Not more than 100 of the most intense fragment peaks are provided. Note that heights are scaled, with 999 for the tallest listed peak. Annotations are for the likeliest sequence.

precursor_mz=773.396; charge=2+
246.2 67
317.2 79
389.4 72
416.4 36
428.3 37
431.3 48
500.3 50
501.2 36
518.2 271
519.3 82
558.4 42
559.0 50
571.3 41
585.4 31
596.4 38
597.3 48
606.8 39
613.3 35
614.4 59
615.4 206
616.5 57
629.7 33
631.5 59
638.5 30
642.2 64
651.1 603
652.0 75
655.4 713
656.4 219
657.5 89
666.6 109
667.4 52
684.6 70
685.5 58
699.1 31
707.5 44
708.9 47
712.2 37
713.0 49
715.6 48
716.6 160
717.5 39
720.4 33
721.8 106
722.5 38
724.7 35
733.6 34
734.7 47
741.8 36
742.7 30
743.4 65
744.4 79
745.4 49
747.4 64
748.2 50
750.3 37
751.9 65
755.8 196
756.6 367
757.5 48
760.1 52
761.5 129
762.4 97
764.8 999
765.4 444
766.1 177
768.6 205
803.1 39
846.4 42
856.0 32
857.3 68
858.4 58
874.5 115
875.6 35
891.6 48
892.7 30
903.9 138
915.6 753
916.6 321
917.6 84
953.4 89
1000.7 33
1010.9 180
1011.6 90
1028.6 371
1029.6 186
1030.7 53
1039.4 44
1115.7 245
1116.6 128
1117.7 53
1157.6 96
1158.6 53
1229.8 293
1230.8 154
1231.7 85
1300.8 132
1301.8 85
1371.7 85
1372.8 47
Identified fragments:
  389.4 y3
  655.4 y5
  768.6 y6
  915.6 y7
  1028.6 y8
  1115.7 y9
  558.4 y9++
  1229.8 y10
  615.4 y10++
  1300.8 y11
  651.1 y11++
  716.6 y12++
  246.2 b2
  317.2 b3
  431.3 b4
  518.2 b5
  631.5 b6
  891.6 b8
  1157.6 b10
  1371.7 b12
  613.3 b6-H2O
  614.4 b6-NH3
  874.5 b8-NH3
  1011.6 b9-NH3
  764.8 precursor-H2O++
  519.3 b5 isotope
  656.4 y5 isotope
  875.6 b8-NH3 isotope
  892.7 b8 isotope
  916.6 y7 isotope
  1029.6 y8 isotope
  1116.6 y9 isotope
  1158.6 b10 isotope
  1230.8 y10 isotope
  1301.8 y11 isotope
  1372.8 b12 isotope
Match: NMANSLFLHETIR
ID confidence: 0.99
PTMs: none; Explained intensity: 61%; Bonds covered: 10 of 12; Residues the ladder does not order: H9-E10, T11-I12

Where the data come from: The study's record names Bathymodiolus thermophilus and Bathymodiolus azoricus. Recorded for this sample: material: gill tissue. Proteins were subjected to digestion with trypsin. Expect fragment mass errors of up to 0.5 m/z.